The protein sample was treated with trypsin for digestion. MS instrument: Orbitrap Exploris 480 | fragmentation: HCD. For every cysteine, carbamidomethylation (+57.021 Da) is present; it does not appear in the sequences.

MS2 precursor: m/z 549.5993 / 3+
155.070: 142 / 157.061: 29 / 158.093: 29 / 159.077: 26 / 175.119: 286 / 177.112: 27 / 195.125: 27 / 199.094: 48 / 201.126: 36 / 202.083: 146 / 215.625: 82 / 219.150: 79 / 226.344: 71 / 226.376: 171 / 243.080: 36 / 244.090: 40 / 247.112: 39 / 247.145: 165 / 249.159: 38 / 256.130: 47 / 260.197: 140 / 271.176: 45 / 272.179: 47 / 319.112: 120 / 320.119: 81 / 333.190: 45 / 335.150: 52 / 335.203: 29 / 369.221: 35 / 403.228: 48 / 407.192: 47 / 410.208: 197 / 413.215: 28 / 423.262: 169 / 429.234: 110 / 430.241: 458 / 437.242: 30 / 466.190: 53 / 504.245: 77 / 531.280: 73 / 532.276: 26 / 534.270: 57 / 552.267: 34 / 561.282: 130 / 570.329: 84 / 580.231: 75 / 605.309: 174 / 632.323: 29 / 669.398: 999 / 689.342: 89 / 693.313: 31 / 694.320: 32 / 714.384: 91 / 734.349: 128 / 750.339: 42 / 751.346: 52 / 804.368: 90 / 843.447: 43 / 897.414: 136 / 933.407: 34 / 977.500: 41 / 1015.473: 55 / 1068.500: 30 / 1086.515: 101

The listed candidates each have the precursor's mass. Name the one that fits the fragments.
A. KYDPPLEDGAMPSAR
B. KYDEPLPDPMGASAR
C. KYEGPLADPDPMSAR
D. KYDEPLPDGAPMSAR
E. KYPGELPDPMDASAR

The answer is A.

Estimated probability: 99%
Peaks accounted for:
430.241 → y4+
175.119 → y1+
561.282 → y5+
1086.515 → b10+
714.384 → b6+
804.368 → y8+
689.342 → y7+
215.625 → y4++
504.245 → b4+
1015.473 → b9+
751.346 → y14-NH3++
256.130 → int PSA
407.192 → b3+
333.190 → y3+
933.407 → y9+
552.267 → int PPLED
1068.500 → b10-H2O+
437.242 → int PPLE
632.323 → y6+
158.093 → y1-NH3+
413.215 → y4-NH3+